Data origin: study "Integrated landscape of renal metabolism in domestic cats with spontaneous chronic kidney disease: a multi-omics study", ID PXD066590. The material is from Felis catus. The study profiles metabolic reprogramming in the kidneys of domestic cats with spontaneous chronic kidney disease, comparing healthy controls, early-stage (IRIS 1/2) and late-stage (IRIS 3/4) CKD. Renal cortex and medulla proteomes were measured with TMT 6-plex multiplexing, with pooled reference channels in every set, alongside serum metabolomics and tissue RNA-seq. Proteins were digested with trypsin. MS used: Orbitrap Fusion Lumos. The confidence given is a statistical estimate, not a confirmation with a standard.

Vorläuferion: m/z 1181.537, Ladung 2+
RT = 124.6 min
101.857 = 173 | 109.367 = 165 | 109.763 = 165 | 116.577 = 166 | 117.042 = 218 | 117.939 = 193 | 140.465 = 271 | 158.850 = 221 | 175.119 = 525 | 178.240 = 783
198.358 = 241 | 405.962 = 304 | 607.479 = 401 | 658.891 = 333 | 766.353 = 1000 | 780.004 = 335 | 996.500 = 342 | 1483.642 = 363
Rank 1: (tmt)-NGSYDIGMAC(cam)GVESMSLADR [0.60]
Neutral mass: 2361.059 Da
Peak annotations: y1 (175.119); b5 (766.353); y14 (1483.642)